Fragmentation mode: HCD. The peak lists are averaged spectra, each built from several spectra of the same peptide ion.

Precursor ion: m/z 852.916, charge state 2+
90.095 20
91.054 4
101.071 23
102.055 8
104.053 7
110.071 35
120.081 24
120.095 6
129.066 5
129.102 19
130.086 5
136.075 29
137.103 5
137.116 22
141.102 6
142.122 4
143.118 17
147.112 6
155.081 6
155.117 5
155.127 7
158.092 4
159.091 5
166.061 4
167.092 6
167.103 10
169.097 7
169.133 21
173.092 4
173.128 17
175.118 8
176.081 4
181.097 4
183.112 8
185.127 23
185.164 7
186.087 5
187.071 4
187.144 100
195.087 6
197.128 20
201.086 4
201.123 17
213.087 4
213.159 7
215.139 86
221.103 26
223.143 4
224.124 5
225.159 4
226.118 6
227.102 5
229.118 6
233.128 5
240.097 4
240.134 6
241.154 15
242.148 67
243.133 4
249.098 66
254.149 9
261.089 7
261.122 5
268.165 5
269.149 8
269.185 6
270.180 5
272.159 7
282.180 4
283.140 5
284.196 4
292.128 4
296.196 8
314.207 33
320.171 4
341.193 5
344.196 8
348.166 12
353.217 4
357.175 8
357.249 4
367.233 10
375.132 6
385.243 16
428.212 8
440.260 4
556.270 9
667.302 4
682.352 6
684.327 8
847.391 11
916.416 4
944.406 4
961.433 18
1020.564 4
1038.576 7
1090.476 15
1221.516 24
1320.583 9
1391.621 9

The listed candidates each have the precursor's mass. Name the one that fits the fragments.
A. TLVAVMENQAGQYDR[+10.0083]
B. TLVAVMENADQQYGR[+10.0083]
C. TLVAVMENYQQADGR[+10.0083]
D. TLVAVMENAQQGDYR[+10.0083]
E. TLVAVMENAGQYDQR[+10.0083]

C fits best.

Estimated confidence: 0.99
Fragment ions: a2 (187.14) | b2 (215.14) | y2 (242.15) | b3 (314.21) | Imm-Y (136.08) | y10 (1221.52) | Imm-Q (101.07) | y1 (185.13) | b2-H2O (197.13) | y8 (961.43) | b4 (385.24) | y9 (1090.48) | y7 (847.39) | b4-H2O (367.23) | y11 (1320.58) | y12 (1391.62) | y5 (556.27) | b3-H2O (296.20) | y6 (684.33) | y4 (428.21) | y3 (357.18) | Imm-E (102.06) | int(LV-CO) (185.16) | Imm-M (104.05) | int(ME) (261.09) | int(LV) (213.16) | int(MEN) (375.13) | int(VAV) (270.18) | int(AD) (187.07) | int(LVA) (284.20) | int(YQ) (292.13) | y8-NH3 (944.41) | y6-NH3 (667.30) | a4 (357.25)